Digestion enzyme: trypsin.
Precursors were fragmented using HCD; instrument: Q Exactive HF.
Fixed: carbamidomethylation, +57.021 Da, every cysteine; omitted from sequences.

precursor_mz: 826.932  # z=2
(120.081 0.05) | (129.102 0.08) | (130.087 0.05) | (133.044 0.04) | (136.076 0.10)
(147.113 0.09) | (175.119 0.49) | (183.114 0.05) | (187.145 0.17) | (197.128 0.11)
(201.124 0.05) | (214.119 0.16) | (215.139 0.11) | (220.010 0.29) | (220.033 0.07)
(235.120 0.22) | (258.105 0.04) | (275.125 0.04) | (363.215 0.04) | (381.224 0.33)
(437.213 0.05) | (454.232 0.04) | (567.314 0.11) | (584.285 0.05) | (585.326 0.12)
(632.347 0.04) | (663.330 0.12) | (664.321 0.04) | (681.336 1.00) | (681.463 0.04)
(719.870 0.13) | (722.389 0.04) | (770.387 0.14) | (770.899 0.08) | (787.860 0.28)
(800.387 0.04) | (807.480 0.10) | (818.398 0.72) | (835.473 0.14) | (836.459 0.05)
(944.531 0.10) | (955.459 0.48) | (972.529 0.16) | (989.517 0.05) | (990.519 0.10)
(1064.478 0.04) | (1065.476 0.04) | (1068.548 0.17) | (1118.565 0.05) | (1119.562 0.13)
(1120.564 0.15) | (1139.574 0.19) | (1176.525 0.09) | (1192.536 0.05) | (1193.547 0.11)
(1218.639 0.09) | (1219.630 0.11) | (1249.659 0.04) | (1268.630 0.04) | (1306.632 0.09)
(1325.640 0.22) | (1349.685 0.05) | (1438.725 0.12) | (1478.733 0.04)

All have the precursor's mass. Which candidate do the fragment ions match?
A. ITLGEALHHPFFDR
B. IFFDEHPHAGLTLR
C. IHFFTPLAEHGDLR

Candidate A: ITLGEALHHPFFDR.

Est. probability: 99%
Peak assignments:
ion	m/z
y1	175.12
y3	437.21
y4	584.29
y5	681.34
y6	818.40
y7	955.46
y8	1068.55
y9	1139.57
y10	1268.63
y11	1325.64
y11^2+	663.33
y12	1438.73
y12^2+	719.87
y13^2+	770.39
b2	215.14
b6	585.33
b8	835.47
b9	972.53
b13	1478.73
y5-NH3	664.32
y6-H2O	800.39
b2-H2O	197.13
b6-H2O	567.31
a2	187.15
a8	807.48
a9	944.53
HP internal	235.12
HH internal	275.13
imm F	120.08